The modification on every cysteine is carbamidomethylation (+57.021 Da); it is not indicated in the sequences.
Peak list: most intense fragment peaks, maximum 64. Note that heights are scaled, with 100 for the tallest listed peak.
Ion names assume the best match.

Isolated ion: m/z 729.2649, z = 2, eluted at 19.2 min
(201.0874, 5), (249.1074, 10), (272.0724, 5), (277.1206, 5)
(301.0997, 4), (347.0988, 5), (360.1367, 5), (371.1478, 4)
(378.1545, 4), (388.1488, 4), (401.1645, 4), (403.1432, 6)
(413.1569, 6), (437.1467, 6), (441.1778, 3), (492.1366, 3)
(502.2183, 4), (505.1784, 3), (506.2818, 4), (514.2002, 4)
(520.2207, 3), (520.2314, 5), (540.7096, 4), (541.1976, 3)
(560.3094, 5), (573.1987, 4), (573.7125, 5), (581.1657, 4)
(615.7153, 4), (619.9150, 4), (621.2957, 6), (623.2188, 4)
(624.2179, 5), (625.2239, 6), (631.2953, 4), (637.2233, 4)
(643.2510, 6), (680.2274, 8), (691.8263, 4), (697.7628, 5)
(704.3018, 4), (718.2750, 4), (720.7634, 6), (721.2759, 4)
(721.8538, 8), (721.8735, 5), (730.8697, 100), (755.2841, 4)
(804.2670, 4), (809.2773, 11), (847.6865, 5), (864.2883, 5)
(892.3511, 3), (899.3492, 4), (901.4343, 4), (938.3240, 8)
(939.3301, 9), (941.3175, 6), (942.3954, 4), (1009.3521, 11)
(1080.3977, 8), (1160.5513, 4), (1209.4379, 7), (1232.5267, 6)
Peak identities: 1009.35 -> b9, 809.28 -> b7, 249.11 -> y2, 939.33 -> b8 M+1, 938.32 -> b8, 1080.40 -> b10, 680.23 -> b6, 1209.44 -> b11, 437.15 -> b3, 720.76 -> p-17^2+, 360.14 -> y3-18, 277.12 -> b2, 378.15 -> y3, 623.22 -> b5, 502.22 -> y5-18, 401.16 -> internal-EEAA, 520.22 -> y5
Ranked matches:
- FECGEGEEAAETE (99%)
Chemical formula: C58H84N14O28S; Calculated mass: 1456.5300 Da; Bond coverage: 9 of 12; Protein: Elongation factor Ts, mitochondrial (TSFM, P43897); Location: 313-325; Species: Homo sapiens; Neutral mass: 1456.515 Da; Order not shown by the fragments: F1-E2, G4-E5, T12-E13

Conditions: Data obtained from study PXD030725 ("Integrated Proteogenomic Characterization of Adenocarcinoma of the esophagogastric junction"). Biological source: Homo sapiens. Recorded for this sample: material: esophagogastric junction tissue. The digesting enzyme was trypsin. These spectra were measured on autoflex.